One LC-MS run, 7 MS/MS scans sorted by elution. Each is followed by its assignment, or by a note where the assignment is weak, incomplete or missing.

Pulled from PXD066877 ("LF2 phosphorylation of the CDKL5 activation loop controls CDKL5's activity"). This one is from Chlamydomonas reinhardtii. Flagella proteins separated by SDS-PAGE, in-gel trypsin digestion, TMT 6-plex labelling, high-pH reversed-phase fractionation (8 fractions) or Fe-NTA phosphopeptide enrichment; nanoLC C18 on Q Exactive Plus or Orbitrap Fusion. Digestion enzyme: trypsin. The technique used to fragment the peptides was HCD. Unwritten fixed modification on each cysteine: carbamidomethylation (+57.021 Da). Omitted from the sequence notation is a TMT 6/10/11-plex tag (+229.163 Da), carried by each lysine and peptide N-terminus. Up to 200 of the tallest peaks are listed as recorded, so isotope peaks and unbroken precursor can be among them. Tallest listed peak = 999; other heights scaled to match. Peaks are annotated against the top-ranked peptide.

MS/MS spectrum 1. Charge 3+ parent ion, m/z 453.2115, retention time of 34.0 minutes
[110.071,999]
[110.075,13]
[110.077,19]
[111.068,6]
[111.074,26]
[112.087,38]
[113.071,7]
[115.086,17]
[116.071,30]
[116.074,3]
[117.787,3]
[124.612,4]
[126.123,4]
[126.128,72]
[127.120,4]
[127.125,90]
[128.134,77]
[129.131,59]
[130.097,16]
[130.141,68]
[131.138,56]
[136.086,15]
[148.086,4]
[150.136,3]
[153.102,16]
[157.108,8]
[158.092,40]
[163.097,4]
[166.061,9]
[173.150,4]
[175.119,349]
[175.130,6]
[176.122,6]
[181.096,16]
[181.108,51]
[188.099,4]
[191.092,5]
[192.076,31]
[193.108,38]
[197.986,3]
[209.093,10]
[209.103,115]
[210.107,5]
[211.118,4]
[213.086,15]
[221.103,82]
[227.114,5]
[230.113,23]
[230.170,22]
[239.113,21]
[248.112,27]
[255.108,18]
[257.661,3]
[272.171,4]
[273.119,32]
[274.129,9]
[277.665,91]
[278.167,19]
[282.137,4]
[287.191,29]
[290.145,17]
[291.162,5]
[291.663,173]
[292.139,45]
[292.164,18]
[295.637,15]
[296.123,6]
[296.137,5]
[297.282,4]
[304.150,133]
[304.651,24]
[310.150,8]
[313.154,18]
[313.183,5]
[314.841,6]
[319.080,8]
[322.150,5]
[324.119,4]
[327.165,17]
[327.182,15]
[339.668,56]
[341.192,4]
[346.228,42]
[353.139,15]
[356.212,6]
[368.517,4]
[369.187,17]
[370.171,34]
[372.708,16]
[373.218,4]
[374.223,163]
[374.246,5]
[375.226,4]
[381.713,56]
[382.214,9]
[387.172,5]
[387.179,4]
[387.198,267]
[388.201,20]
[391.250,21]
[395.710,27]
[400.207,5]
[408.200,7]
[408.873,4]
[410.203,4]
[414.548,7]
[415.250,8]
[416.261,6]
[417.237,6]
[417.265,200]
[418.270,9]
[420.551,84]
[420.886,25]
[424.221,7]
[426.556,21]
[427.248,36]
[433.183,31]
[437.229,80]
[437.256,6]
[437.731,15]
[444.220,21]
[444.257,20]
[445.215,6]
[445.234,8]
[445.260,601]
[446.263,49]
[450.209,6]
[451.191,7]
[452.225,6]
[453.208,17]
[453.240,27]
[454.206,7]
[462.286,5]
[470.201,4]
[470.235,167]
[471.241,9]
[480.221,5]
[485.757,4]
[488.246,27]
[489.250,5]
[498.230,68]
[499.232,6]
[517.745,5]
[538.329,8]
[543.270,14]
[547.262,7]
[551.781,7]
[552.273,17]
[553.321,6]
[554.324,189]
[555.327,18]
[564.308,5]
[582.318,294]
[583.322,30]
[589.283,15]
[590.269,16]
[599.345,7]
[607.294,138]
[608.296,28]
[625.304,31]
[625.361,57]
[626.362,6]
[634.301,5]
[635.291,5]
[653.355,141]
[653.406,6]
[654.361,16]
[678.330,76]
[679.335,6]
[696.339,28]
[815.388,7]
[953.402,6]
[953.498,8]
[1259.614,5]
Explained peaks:
y1	175.119
y2	290.145
y3	387.198
y5^2	353.139
b1	287.191
b2	374.223
b3	445.260
b4	582.318
b4^2	291.663
b5	653.355
b5^2	327.182
b6^2	395.710
y1-18	157.108
y1-17	158.092
y2-17	273.119
y3-18	369.187
y3-17	370.171
y4-98	470.235
y5-98	607.294
y5-98^2	304.150
y6-98	678.330
y6-98^2	339.668
y7-98	815.388
y7-98^2	408.200
b2-18	356.212
b3-18	427.248
b4-18	564.308
b7-98^2	437.229
b8-98^2	485.757
b9-98^2	543.270
a2	346.228
a3	417.265
a4	554.324
a5	625.361
precursor-98^3	420.551
precursor^3	453.208
int AH-28	181.108
int AH	209.103
int PD	213.086
int HT(ph)	319.080
imm. H	110.071
imm. R-17	112.087
tag ion	230.170
reporter ion	126.123
reporter ion	126.128
reporter ion	127.120
reporter ion	127.125
reporter ion	128.134
reporter ion	129.131
reporter ion	130.141
reporter ion	131.138
y1 isotope	176.122
int AH isotope	210.107
b4^2 isotope	292.164
y5-98^2 isotope	304.651
b2 isotope	375.226
y3 isotope	388.201
a3 isotope	418.270
precursor-98^3 isotope	420.886
b7-98^2 isotope	437.731
b3 isotope	446.263
y4-98 isotope	471.241
a4 isotope	555.327
b4 isotope	583.322
y5-98 isotope	608.296
a5 isotope	626.362
b5 isotope	654.361
y6-98 isotope	679.335
Peptide: GSAHAHT(ph)PDR (prob. 0.99)

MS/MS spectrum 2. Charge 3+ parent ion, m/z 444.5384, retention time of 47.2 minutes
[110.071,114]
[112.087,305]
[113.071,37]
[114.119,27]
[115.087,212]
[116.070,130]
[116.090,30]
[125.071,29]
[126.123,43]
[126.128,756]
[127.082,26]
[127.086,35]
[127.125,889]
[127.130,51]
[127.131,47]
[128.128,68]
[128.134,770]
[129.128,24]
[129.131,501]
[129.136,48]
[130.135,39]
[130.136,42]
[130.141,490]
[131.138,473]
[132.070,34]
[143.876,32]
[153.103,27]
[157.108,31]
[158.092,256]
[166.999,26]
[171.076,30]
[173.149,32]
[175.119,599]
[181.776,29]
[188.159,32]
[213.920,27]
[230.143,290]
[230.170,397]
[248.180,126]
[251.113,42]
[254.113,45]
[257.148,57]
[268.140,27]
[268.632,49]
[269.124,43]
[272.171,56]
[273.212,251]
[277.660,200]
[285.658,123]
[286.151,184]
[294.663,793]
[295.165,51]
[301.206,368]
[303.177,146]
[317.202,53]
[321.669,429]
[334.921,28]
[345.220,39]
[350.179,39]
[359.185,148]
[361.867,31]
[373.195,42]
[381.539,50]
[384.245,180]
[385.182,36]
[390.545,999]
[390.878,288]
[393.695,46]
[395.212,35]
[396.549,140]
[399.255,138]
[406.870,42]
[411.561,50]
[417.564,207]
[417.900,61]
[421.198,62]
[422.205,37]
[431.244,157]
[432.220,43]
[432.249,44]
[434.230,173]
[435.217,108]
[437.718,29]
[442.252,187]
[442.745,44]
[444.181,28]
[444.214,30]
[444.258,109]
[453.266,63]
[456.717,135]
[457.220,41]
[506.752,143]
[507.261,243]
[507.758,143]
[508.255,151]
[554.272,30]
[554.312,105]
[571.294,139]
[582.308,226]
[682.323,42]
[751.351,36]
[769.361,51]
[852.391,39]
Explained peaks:
y1	175.119
y2	303.177
y3^2	230.143
y4^2	294.663
y5^2	359.185
b1	301.206
y1-18	157.108
y1-17	158.092
y2-17	286.151
y3-17	442.252
y4-17	571.294
y4-18^2	285.658
y5-18^2	350.179
y6-98^2	393.695
b2-64	384.245
a1	273.212
imm. R-17	112.087
tag ion	230.170
reporter ion	126.123
reporter ion	126.128
reporter ion	127.125
reporter ion	127.130
reporter ion	127.131
reporter ion	128.128
reporter ion	128.134
reporter ion	129.128
reporter ion	129.131
reporter ion	129.136
reporter ion	130.135
reporter ion	130.136
reporter ion	130.141
reporter ion	131.138
y4^2 isotope	295.165
Peptide: AM(ox)S(ph)EERQR (prob. 0.99)
Protein match: WW domain-containing protein (CHLRE_06g278234v5, A0A2K3DP80)
Protein's organism: Chlamydomonas reinhardtii

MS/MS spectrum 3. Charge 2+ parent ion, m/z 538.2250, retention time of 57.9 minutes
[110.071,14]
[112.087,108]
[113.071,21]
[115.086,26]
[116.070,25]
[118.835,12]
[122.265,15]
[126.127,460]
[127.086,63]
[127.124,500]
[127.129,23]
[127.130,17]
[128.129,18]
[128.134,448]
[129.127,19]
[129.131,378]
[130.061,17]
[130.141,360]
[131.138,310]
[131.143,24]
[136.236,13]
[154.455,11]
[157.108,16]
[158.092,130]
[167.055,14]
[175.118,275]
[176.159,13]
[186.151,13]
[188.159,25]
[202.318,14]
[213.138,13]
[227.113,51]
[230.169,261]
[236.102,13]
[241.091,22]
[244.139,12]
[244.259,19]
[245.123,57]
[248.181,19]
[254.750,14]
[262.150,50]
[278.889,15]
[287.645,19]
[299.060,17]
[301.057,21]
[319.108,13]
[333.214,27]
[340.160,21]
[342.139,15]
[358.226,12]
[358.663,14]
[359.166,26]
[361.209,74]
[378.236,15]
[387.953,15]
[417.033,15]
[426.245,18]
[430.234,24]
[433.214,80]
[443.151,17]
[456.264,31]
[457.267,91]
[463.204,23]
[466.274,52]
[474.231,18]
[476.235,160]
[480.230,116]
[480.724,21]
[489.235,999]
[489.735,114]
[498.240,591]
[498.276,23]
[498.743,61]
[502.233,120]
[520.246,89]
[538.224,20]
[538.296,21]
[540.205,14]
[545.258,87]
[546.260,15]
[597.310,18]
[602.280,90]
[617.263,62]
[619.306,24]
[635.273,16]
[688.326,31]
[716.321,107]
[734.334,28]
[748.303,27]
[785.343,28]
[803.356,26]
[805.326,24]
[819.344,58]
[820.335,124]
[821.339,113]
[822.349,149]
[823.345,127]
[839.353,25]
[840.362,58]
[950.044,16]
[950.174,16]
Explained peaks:
y1	175.118
y2	262.150
y4	433.214
b1	361.209
b2	476.235
y1-18	157.108
y1-17	158.092
y2-18	244.139
y2-17	245.123
y3-17	359.166
y5-98	502.233
y6-98	617.263
b3-98	545.258
b4-98	602.280
b5-98	716.321
b6-98	803.356
a1	333.214
precursor-98^2	489.235
precursor^2	538.224
imm. R-17	112.087
tag ion	230.169
reporter ion	126.127
reporter ion	127.124
reporter ion	127.129
reporter ion	127.130
reporter ion	128.129
reporter ion	128.134
reporter ion	129.127
reporter ion	129.131
reporter ion	130.141
reporter ion	131.138
reporter ion	131.143
precursor-98^2 isotope	489.735
b3-98 isotope	546.260
Peptide: MDS(ph)GNSR (prob. 0.99)
Protein match: EF-hand domain-containing protein (CHLRE_16g652400v5, A0A2K3CSY2)
Protein's organism: Chlamydomonas reinhardtii

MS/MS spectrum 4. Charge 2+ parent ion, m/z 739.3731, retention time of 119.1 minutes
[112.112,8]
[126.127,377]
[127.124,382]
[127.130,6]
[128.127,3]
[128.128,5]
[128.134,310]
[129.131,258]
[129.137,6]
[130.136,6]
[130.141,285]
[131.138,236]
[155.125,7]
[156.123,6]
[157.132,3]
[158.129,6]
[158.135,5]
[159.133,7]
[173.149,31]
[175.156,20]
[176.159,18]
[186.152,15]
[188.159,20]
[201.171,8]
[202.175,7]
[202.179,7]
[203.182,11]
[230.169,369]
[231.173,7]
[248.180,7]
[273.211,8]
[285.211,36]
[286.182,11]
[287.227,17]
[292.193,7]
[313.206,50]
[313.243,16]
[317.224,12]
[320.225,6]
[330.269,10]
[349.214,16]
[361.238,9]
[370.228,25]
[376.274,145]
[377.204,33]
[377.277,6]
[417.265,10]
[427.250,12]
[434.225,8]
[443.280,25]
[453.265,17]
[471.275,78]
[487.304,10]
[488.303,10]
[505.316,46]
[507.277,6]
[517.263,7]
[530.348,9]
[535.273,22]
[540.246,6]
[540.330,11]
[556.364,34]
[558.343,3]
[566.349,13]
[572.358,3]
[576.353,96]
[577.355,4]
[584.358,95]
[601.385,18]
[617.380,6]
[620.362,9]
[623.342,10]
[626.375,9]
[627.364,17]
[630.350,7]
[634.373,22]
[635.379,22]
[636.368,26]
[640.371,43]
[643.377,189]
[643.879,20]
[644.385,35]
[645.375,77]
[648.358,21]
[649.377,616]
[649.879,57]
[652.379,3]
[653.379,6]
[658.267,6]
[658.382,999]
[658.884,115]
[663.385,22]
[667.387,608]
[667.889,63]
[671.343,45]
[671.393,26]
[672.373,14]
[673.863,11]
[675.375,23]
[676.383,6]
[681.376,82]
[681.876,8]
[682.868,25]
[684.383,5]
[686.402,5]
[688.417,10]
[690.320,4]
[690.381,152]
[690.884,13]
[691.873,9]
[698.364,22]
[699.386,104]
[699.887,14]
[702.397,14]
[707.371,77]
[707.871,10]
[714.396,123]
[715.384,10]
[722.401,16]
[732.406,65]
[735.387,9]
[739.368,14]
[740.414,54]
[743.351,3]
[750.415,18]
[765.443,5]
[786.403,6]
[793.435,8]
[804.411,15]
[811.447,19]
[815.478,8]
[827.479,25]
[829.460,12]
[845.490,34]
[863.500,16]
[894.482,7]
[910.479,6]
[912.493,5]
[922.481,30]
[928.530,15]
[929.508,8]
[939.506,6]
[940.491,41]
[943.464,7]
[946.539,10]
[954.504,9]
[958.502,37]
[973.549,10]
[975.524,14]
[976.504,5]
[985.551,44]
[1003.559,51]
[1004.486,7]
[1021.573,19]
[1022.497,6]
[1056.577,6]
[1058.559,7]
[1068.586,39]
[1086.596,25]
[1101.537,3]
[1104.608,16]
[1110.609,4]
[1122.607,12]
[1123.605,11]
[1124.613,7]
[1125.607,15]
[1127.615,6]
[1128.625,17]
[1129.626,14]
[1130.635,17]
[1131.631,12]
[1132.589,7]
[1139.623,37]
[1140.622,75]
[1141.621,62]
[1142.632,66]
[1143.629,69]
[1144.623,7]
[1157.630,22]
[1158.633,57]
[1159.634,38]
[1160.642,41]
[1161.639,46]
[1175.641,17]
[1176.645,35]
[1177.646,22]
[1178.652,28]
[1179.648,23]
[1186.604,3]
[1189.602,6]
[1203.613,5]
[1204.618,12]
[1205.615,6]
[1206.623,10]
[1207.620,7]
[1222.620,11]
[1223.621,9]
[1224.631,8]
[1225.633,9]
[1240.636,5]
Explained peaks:
y1	376.274
y2	505.316
y3	576.353
y4	663.385
y6	943.464
y8	1101.537
b1	377.204
b2	434.225
b3	535.273
b4	648.358
y2-18	487.304
y3-18	558.343
y4-18	645.375
y5-98	732.406
y6-98	845.490
y7-98	946.539
y8-98	1003.559
b2-64	370.228
b3-64	471.275
b3-18	517.263
b4-64	584.358
b4-18	630.350
b6-98	804.411
b8-98	1004.486
a3	507.277
a4	620.362
precursor-98^2	690.381
precursor-64^2	707.371
precursor^2	739.368
tag ion	230.169
reporter ion	126.127
reporter ion	127.124
reporter ion	127.130
reporter ion	128.127
reporter ion	128.128
reporter ion	128.134
reporter ion	129.131
reporter ion	129.137
reporter ion	130.136
reporter ion	130.141
reporter ion	131.138
tag ion isotope	231.173
y1 isotope	377.277
y3 isotope	577.355
precursor-98^2 isotope	690.884
precursor-64^2 isotope	707.871
Peptide: M(ox)GTLS(ph)SAEK (prob. 0.65); alternatively M(ox)GTLSS(ph)AEK (prob. 0.15)
Protein match: Outer dynein arm protein 1 (ODA1, A8JF70)
Protein's organism: Chlamydomonas reinhardtii

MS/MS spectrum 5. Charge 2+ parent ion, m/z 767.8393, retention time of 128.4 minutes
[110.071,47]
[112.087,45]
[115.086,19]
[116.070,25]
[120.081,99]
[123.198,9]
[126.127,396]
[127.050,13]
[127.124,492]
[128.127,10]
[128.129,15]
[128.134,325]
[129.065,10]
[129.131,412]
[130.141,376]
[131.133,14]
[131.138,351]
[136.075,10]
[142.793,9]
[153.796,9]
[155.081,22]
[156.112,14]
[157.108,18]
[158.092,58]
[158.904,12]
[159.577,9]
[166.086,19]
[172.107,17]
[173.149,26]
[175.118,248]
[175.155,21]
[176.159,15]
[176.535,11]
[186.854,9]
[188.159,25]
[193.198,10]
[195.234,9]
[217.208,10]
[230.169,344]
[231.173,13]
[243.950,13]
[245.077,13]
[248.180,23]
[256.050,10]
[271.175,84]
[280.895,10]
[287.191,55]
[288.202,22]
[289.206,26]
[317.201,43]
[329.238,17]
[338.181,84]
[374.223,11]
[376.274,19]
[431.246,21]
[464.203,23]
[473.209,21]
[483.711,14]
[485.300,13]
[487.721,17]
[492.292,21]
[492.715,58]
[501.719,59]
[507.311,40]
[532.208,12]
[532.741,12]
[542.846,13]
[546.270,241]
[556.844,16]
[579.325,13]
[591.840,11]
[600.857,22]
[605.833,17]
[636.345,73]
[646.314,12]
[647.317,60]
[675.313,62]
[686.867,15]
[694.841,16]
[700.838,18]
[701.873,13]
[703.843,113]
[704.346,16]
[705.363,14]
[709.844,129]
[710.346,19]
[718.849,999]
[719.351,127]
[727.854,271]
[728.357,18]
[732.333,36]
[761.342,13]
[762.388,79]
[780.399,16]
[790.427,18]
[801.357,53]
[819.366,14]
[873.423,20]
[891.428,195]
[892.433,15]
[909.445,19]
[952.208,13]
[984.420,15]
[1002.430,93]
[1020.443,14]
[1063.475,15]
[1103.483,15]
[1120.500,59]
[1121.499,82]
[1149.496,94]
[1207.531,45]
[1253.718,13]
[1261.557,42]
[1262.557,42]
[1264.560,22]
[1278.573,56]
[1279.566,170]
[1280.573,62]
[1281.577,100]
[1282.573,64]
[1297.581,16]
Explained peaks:
y1	175.118
y2	288.202
y4	492.292
y5	579.325
y6	636.345
b1	317.201
b2	374.223
b3	431.246
b4	546.270
b5	675.313
b6	732.333
y1-18	157.108
y1-17	158.092
y2-17	271.175
y7-98	705.363
y8-98	762.388
y9-98	891.428
y11-98	1063.475
y12-98	1120.500
b7-98	801.357
b10-98	1002.430
b11-98	1149.496
a1	289.206
a5	647.317
precursor-98^2	718.849
int DE	245.077
imm. R-17	112.087
imm. F	120.081
tag ion	230.169
reporter ion	126.127
reporter ion	127.124
reporter ion	128.127
reporter ion	128.129
reporter ion	128.134
reporter ion	129.131
reporter ion	130.141
reporter ion	131.133
reporter ion	131.138
tag ion isotope	231.173
precursor-98^2 isotope	719.351
y9-98 isotope	892.433
y12-98 isotope	1121.499
Peptide: SGGDEGS(ph)GSGFIR (prob. 0.95)
Protein match: Uncharacterized protein (CHLRE_06g289600v5, A0A2K3DQB5)
Protein's organism: Chlamydomonas reinhardtii

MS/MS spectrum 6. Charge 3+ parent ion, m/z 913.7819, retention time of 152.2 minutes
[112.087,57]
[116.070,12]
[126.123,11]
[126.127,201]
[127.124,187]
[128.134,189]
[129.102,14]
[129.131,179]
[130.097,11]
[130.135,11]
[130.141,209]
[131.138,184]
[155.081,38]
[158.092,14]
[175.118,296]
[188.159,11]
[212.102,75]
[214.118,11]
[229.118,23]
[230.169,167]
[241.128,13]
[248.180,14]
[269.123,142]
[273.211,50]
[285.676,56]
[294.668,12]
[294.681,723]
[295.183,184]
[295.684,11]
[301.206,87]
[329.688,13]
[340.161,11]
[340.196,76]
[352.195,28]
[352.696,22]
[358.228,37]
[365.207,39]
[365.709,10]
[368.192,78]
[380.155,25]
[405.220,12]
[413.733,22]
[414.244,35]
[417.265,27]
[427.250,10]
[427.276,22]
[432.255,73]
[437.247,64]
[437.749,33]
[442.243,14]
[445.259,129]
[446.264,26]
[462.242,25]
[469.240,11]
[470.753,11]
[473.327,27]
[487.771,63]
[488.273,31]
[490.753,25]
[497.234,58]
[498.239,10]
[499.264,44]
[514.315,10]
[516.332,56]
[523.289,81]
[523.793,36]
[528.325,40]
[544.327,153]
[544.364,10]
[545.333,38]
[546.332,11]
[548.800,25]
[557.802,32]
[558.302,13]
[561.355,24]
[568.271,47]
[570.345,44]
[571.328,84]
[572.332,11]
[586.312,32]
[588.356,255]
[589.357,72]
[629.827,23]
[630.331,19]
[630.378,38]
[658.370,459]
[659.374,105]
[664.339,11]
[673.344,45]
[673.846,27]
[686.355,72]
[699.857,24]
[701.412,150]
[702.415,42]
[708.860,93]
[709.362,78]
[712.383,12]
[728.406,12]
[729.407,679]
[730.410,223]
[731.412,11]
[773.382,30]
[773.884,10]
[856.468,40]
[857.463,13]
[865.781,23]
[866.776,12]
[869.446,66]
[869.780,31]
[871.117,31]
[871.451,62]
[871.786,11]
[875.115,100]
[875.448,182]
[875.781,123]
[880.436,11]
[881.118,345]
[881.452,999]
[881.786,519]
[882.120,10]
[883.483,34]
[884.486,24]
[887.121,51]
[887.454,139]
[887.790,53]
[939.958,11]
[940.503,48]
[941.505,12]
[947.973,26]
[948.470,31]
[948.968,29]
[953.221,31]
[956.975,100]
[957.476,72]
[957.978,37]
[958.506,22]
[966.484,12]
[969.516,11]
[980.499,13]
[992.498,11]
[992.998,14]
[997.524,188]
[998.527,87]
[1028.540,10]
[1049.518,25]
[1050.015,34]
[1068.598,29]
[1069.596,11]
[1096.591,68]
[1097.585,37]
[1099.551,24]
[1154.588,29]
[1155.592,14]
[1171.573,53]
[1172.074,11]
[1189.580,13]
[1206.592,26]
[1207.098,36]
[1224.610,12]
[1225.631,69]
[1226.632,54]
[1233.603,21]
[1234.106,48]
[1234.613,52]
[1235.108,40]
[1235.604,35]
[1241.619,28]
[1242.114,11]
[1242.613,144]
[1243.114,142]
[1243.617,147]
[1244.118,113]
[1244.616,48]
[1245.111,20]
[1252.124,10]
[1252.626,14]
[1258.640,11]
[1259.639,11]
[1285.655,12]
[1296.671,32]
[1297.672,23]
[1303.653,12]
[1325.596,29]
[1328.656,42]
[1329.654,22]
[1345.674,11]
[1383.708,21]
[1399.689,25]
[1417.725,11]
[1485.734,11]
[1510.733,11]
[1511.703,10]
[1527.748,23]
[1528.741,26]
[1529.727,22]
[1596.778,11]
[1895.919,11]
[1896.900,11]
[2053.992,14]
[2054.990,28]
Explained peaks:
y1	175.118
y5	588.356
y5^2	294.681
y6^2	352.195
y8^2	437.247
y9^2	487.771
y10^2	523.289
b1	301.206
b2	358.228
b3	445.259
b4	544.327
b5	658.370
b6	729.407
b8	883.483
b9	940.503
b10	997.524
b11	1096.591
b12	1225.631
b13	1296.671
b14	1383.708
b16	1527.748
y1-17	158.092
y3-17	427.276
y5-18	570.345
y5-17	571.328
y5-18^2	285.676
y6-17	686.355
y8-17	856.468
y10-17	1028.540
y11-98^2	557.802
y12-98^2	586.312
y13-98	1258.640
y13-98^2	629.827
y14-98	1345.674
y14-98^2	673.344
y15-98^2	708.860
y16-98^2	773.382
y21-98^2	956.975
y22-98^2	992.498
y23-98^2	1049.518
b3-18	427.250
b6-17	712.383
b10-17	980.499
b16-17	1510.733
b17-98	1596.778
b22-98	2053.992
a1	273.211
a3	417.265
a4	516.332
a5	630.378
a6	701.412
a11	1068.598
precursor-98^3	881.118
int PG	155.081
int PGG	212.102
int VN	214.118
int VE	229.118
int PGGG	269.123
int NAPG	340.161
int PGGGV	368.192
int GSLR	414.244
int PGGGVE	497.234
imm. R-17	112.087
tag ion	230.169
reporter ion	126.123
reporter ion	126.127
reporter ion	127.124
reporter ion	128.134
reporter ion	129.131
reporter ion	130.135
reporter ion	130.141
reporter ion	131.138
y5^2 isotope	295.183
y5^2 2nd isotope	295.684
y6^2 isotope	352.696
y8^2 isotope	437.749
b3 isotope	446.264
y9^2 isotope	488.273
int PGGGVE isotope	498.239
y10^2 isotope	523.793
b4 isotope	545.333
b4 2nd isotope	546.332
y11-98^2 isotope	558.302
y5-17 isotope	572.332
y5 isotope	589.357
y13-98^2 isotope	630.331
b5 isotope	659.374
y14-98^2 isotope	673.846
a6 isotope	702.415
y15-98^2 isotope	709.362
b6 isotope	730.410
b6 2nd isotope	731.412
y16-98^2 isotope	773.884
precursor-98^3 isotope	881.452
precursor-98^3 2nd isotope	881.786
precursor-98^3 3rd isotope	882.120
b8 isotope	884.486
b9 isotope	941.505
y21-98^2 isotope	957.476
y21-98^2 2nd isotope	957.978
y22-98^2 isotope	992.998
b10 isotope	998.527
y23-98^2 isotope	1050.015
a11 isotope	1069.596
b12 isotope	1226.632
y13-98 isotope	1259.639
b13 isotope	1297.672
b16 isotope	1528.741
b22-98 isotope	2054.990
Peptide: AGSVNAPGGGVEASSGS(ph)ATGLDGSLRR (prob. 0.95)
Protein match: Uncharacterized protein (CHLRE_01g040600v5, A0A2K3E7E5)
Protein's organism: Chlamydomonas reinhardtii

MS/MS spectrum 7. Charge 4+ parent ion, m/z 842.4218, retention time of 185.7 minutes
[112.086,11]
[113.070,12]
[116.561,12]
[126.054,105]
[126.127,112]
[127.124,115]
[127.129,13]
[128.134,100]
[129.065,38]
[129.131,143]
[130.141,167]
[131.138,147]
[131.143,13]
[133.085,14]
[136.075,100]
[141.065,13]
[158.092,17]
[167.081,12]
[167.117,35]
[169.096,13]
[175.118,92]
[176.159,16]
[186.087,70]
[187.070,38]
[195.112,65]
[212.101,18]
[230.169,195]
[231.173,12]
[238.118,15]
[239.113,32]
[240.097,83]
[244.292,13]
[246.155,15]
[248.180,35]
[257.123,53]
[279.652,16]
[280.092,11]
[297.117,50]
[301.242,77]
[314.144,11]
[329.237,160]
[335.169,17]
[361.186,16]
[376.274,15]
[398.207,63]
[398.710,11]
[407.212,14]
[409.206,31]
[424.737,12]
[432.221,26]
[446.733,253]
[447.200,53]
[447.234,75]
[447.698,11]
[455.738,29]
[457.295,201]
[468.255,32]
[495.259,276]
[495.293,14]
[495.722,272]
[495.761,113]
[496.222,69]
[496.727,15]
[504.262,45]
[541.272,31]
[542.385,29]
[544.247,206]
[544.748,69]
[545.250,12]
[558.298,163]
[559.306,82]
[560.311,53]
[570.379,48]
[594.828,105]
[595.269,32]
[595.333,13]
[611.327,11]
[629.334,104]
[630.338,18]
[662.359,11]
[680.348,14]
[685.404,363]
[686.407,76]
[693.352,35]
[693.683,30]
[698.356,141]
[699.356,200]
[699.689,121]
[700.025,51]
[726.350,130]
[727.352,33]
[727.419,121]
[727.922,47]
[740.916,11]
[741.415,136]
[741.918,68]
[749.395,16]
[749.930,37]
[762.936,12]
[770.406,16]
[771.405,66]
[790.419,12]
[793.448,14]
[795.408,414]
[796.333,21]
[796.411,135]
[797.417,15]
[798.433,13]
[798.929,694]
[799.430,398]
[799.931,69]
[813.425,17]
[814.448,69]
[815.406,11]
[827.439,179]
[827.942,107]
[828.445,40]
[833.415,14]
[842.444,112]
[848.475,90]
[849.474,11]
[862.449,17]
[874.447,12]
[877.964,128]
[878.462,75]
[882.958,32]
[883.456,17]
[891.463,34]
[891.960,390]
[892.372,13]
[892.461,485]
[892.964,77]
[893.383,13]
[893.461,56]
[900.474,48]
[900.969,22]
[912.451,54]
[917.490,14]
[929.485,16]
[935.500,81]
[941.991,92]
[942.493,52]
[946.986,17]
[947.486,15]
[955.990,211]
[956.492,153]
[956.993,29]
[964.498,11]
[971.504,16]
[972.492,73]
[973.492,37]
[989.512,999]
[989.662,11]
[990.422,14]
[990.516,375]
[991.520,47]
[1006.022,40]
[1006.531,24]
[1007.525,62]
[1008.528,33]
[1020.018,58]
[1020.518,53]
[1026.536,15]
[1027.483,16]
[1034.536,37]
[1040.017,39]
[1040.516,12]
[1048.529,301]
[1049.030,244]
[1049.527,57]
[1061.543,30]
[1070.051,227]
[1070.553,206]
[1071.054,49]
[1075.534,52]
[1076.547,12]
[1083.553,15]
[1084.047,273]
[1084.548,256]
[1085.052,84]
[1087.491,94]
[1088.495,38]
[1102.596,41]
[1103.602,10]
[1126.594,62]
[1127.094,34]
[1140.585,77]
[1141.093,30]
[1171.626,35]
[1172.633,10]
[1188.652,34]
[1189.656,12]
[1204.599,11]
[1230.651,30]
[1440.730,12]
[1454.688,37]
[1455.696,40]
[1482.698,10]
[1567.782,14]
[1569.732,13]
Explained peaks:
y1	175.118
y2	246.155
y5	558.298
y5^2	279.652
y6	629.334
y7	796.333
y8^2	447.200
y9^2	495.722
y10	1087.491
y10^2	544.247
y27^2	1455.696
b1	329.237
b2	457.295
b3	570.379
b4	685.404
b5	848.475
b6	935.500
b8	1188.652
b8^2	594.828
b11^2	741.415
b12^2	798.929
b13^2	827.439
b14^2	891.960
b15^2	955.990
b16^2	1020.018
b17^2	1048.529
b18^2	1084.047
b19^2	1140.585
y1-17	158.092
y5-17	541.272
y6-18	611.327
y7-98	698.356
y8-98	795.408
y8-98^2	398.207
y9-98	892.461
y9-98^2	446.733
y10-98	989.512
y10-98^2	495.259
y11-98	1102.596
y13-98	1230.651
b6-18	917.490
b8-17	1171.626
b12-17^2	790.419
b14-18^2	882.958
b15-18^2	946.986
b17-17^2	1040.017
b18-17^2	1075.534
a1	301.242
a3	542.385
int GA	129.065
int PP-28	167.117
int AP	169.096
int QG	186.087
int GE	187.070
int PP	195.112
int PN	212.101
int QQ	257.123
int QQG	314.144
int PPVD	409.206
int PPVDGE	595.269
int PRPPVD	662.359
imm. R-17	112.086
imm. Y	136.075
tag ion	230.169
reporter ion	126.127
reporter ion	127.124
reporter ion	127.129
reporter ion	128.134
reporter ion	129.131
reporter ion	130.141
reporter ion	131.138
reporter ion	131.143
tag ion isotope	231.173
y8-98^2 isotope	398.710
y9-98^2 isotope	447.234
y8^2 isotope	447.698
y10-98^2 isotope	495.761
y9^2 isotope	496.222
y9^2 2nd isotope	496.727
y10^2 isotope	544.748
y10^2 2nd isotope	545.250
y5 isotope	559.306
y5 2nd isotope	560.311
b8^2 isotope	595.333
y6 isotope	630.338
b4 isotope	686.407
b11^2 isotope	741.918
y8-98 isotope	796.411
y8-98 2nd isotope	797.417
b12^2 isotope	799.430
b12^2 2nd isotope	799.931
b13^2 isotope	827.942
b13^2 2nd isotope	828.445
b5 isotope	849.474
b14-18^2 isotope	883.456
y9-98 isotope	893.461
b15-18^2 isotope	947.486
b15^2 isotope	956.492
b15^2 2nd isotope	956.993
y10-98 isotope	990.516
y10-98 2nd isotope	991.520
b16^2 isotope	1020.518
b17-17^2 isotope	1040.516
b17^2 isotope	1049.030
b17^2 2nd isotope	1049.527
b18^2 isotope	1084.548
b18^2 2nd isotope	1085.052
y10 isotope	1088.495
y11-98 isotope	1103.602
b19^2 isotope	1141.093
b8-17 isotope	1172.633
b8 isotope	1189.656
Peptide: VQIDYSPRPPVDGEQQGALPPPS(ph)APNTAR (prob. 0.99)
Protein match: Cilia- and flagella-associated protein 74 (CFAP74, D4P3R7)
Protein's organism: Chlamydomonas reinhardtii